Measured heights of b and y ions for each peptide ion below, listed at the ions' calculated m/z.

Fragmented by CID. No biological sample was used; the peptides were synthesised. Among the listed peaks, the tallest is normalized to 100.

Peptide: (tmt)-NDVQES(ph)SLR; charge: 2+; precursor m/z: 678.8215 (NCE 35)
288.203(6.0) [y2]
344.213(15.0) [b1]
375.235(51.0) [y3]
459.240(100.0) [b2]
507.219(4.0) [y8++]
542.233(15.0) [y4]
558.308(18.0) [b3]
671.276(21.0) [y5]
686.367(14.0) [b4]
799.335(2.0) [y6]
815.410(40.0) [b5]
898.403(43.0) [y7]
982.408(1.0) [b6]
1013.430(4.0) [y8]
1182.524(8.0) [b8]

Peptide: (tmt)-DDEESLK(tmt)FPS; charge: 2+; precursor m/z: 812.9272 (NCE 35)
345.197(5.0) [b1]
460.224(16.0) [b2]
589.267(6.0) [b3]
638.345(71.0) [b7++]
707.429(6.0) [y4]
711.879(100.0) [b8++]
718.309(11.0) [b4]
760.406(9.0) [b9++]
805.341(1.0) [b5]
820.513(2.0) [y5]
907.545(8.0) [y6]
918.425(5.0) [b6]
1036.588(5.0) [y7]
1165.630(10.0) [y8]
1275.683(3.0) [b7]
1280.657(4.0) [y9]
1422.752(2.0) [b8]

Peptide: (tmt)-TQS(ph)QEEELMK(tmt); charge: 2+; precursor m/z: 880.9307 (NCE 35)
331.218(10.0) [b1]
376.276(57.0) [y1]
439.746(17.0) [y5++]
459.276(29.0) [b2]
504.268(2.0) [y6++]
507.316(34.0) [y2]
568.297(5.0) [y7++]
620.400(49.0) [y3]
626.275(4.0) [b3]
651.796(13.0) [y8++]
715.825(12.0) [y9++]
749.443(41.0) [y4]
754.333(12.0) [b4]
883.376(2.0) [b5]
1007.528(17.0) [y6]
1012.419(16.0) [b6]
1135.587(42.0) [y7]
1141.461(17.0) [b7]
1254.545(15.0) [b8]
1302.585(100.0) [y8]
1385.586(20.0) [b9]

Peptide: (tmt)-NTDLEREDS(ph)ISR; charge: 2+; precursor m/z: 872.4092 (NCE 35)
262.151(2.0) [y2]
344.213(4.0) [b1]
375.235(7.0) [y3]
445.261(14.0) [b2]
479.761(3.0) [b6++]
536.227(1.0) [y8++]
542.233(31.0) [y4]
544.283(4.0) [b7++]
560.288(40.0) [b3]
592.769(5.0) [y9++]
601.796(9.0) [b8++]
650.282(2.0) [y10++]
657.260(4.0) [y5]
673.372(12.0) [b4]
685.295(15.0) [b9++]
700.806(10.0) [y11++]
741.837(5.0) [b10++]
785.353(12.0) [b11++]
786.303(9.0) [y6]
802.414(100.0) [b5]
942.404(6.0) [y7]
958.516(8.0) [b6]
1071.447(2.0) [y8]
1087.558(16.0) [b7]
1184.531(27.0) [y9]
1202.585(80.0) [b8]
1369.583(2.0) [b9]
1400.605(1.0) [y11]
1569.699(2.0) [b11]

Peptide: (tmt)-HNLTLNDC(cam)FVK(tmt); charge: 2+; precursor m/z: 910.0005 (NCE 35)
367.229(13.0) [b1]
376.276(43.0) [y1]
461.769(2.0) [b6++]
475.344(13.0) [y2]
481.272(25.0) [b2]
594.356(26.0) [b3]
599.298(4.0) [b8++]
622.413(10.0) [y3]
669.868(2.0) [y9++]
672.832(2.0) [b9++]
695.404(25.0) [b4]
722.366(8.0) [b10++]
782.443(100.0) [y4]
808.488(22.0) [b5]
897.470(15.0) [y5]
922.531(13.0) [b6]
1011.513(35.0) [y6]
1037.558(90.0) [b7]
1124.597(24.0) [y7]
1197.588(3.0) [b8]
1225.645(41.0) [y8]
1338.729(21.0) [y9]
1344.657(10.0) [b9]
1443.725(25.0) [b10]
1452.772(34.0) [y10]

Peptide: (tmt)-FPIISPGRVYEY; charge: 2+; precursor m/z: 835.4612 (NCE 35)
377.239(27.0) [b1]
474.187(2.0) [y3]
549.337(5.0) [b8++]
587.375(7.0) [b3]
598.871(2.0) [b9++]
680.403(5.0) [b10++]
700.460(11.0) [b4]
744.924(27.0) [b11++]
786.378(2.0) [y6]
787.492(11.0) [b5]
883.431(9.0) [y7]
884.544(1.0) [b6]
970.463(17.0) [y8]
1083.547(10.0) [y9]
1196.631(3.0) [y10]
1293.684(100.0) [y11]

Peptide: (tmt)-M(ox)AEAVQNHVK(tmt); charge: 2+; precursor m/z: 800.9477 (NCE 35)
376.276(100.0) [y1]
377.206(26.3) [b1]
475.344(47.4) [y2]
512.809(42.1) [y7++]
563.779(5.3) [b8++]
577.285(26.3) [b3]
612.403(47.4) [y3]
613.313(36.8) [b9++]
648.322(26.3) [b4]
726.446(63.1) [y4]
747.391(42.1) [b5]
854.505(26.3) [y5]
875.449(21.1) [b6]
953.573(21.1) [y6]
989.492(15.8) [b7]
1024.610(42.1) [y7]
1126.551(36.8) [b8]
1153.653(10.5) [y8]
1224.690(26.3) [y9]
1225.620(57.9) [b9]

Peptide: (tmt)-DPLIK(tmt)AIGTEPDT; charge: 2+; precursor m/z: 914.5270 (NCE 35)
332.145(2.0) [y3]
345.197(19.0) [b1]
548.860(18.0) [b6++]
555.334(4.0) [b3]
605.402(31.0) [b7++]
633.913(12.0) [b8++]
668.418(8.0) [b4]
684.437(13.0) [b9++]
732.341(2.0) [y7]
748.958(100.0) [b10++]
797.484(5.0) [b11++]
854.998(75.0) [b12++]
1025.676(6.0) [b5]
1096.713(7.0) [b6]
1160.636(7.0) [y9]
1209.797(9.0) [b7]
1266.819(3.0) [b8]
1273.720(2.0) [y10]
1367.866(2.0) [b9]
1483.857(18.0) [y12]
1496.909(6.0) [b10]

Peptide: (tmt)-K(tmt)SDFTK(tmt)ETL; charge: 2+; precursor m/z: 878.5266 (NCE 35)
587.428(19.0) [b1]
674.460(5.0) [b2]
697.934(30.0) [b6++]
719.450(10.0) [y4]
762.455(100.0) [b7++]
789.487(95.0) [b3]
812.979(45.0) [b8++]
820.498(8.0) [y5]
936.555(5.0) [b4]
967.566(79.0) [y6]
1037.603(5.0) [b5]
1082.593(7.0) [y7]
1169.625(27.0) [y8]

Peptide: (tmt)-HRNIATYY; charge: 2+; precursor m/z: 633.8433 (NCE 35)
182.081(1.0) [y1]
345.145(12.0) [y2]
367.229(9.0) [b1]
375.732(12.0) [b4++]
411.251(20.0) [b5++]
446.192(5.0) [y3]
450.732(4.0) [y7++]
461.775(39.0) [b6++]
517.229(4.0) [y4]
523.330(9.0) [b2]
543.306(100.0) [b7++]
750.457(7.0) [b4]
821.494(9.0) [b5]
900.457(7.0) [y7]
922.542(7.0) [b6]
1085.605(3.0) [b7]

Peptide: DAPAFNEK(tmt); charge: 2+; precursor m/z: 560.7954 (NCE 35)
355.161(2.0) [b4]
376.276(7.0) [y1]
467.763(100.0) [y6++]
502.230(5.0) [b5]
503.282(3.0) [y7++]
505.318(4.0) [y2]
616.273(1.0) [b6]
619.361(10.0) [y3]
745.315(2.0) [b7]
766.430(5.0) [y4]
837.467(1.0) [y5]

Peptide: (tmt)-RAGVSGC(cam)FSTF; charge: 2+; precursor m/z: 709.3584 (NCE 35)
267.134(7.0) [y2]
350.719(2.0) [b5++]
354.166(1.0) [y3]
379.230(3.0) [b6++]
386.271(8.0) [b1]
457.308(6.0) [b2]
459.245(23.0) [b7++]
501.234(3.0) [y4]
514.330(6.0) [b3]
532.779(28.0) [b8++]
576.295(59.0) [b9++]
613.398(30.0) [b4]
626.819(100.0) [b10++]
661.265(6.0) [y5]
757.452(5.0) [b6]
805.319(2.0) [y7]
904.387(2.0) [y8]
917.482(5.0) [b7]
961.408(1.0) [y9]
1032.446(2.0) [y10]
1064.551(14.0) [b8]
1151.583(11.0) [b9]
1252.631(2.0) [b10]

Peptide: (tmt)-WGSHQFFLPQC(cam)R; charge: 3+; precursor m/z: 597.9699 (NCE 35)
280.634(2.0) [y4++]
335.150(6.0) [y2]
349.185(7.0) [b4++]
413.214(43.0) [b5++]
463.208(2.0) [y3]
473.271(13.0) [b2]
486.748(47.0) [b6++]
548.274(4.0) [y8++]
560.303(100.0) [b3]
616.824(20.0) [b8++]
665.351(1.0) [b9++]
673.345(17.0) [y5]
697.362(23.0) [b4]
809.395(5.0) [b11++]
820.413(28.0) [y6]
825.421(3.0) [b5]
967.482(19.0) [y7]
1095.540(1.0) [y8]

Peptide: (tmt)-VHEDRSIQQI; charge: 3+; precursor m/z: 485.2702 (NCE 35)
233.652(3.2) [b2++]
260.160(6.4) [y2]
298.174(3.2) [b3++]
329.239(1.6) [b1]
355.687(4.8) [b4++]
388.219(1.6) [y3]
433.738(3.2) [b5++]
466.298(7.9) [b2]
477.254(1.6) [b6++]
533.796(22.2) [b7++]
597.825(100.0) [b8++]
661.854(88.9) [b9++]